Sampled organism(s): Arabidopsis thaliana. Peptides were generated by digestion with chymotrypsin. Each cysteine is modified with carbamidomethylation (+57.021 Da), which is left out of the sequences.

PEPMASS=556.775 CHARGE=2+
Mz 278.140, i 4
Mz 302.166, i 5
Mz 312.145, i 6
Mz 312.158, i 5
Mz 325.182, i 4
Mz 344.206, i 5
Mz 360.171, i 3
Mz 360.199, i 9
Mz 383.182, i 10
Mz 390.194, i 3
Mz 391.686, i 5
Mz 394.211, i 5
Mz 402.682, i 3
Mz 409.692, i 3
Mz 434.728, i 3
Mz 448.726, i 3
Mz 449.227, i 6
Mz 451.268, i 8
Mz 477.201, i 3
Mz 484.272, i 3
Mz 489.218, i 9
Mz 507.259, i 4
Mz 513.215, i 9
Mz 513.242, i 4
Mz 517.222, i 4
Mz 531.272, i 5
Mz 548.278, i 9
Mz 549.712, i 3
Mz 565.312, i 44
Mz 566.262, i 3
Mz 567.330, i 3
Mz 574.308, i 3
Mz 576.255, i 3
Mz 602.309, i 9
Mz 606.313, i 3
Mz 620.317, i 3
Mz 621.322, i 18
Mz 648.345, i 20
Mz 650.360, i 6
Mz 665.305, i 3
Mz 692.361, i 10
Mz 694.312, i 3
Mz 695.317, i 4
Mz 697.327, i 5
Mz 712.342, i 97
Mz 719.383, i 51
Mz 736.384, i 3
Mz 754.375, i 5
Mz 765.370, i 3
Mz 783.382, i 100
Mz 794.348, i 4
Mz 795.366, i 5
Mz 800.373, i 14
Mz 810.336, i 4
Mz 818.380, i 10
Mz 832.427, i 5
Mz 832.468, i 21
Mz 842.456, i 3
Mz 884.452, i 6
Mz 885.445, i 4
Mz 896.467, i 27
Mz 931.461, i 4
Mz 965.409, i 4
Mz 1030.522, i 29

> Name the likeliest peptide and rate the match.
ESLAM(ox)NRIY, confident, 99%

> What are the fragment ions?
302.17 [a3], 312.16 [b3-H2O], 409.69 [b7++], 451.27 [y3], 531.27 [internal M(ox)NRI], 548.28 [y4-NH3], 565.31 [y4], 648.35 [y5-CH4SO], 695.32 [y5-NH3], 712.34 [y5], 719.38 [y6-CH4SO], 783.38 [y6], 800.37 [b7-H2O], 818.38 [b7], 832.47 [y7-CH4SO], 896.47 [y7], 931.46 [b8]

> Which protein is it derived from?
Serine/threonine-protein phosphatase BSU1 (BSU1, Q9LR78), residues 578 to 586; the same sequence is also encoded elsewhere (other genes: 2).

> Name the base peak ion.
m/z 783.382 is labelled y6, which refers to the last 6 residues (AMNRIY), charge 1+.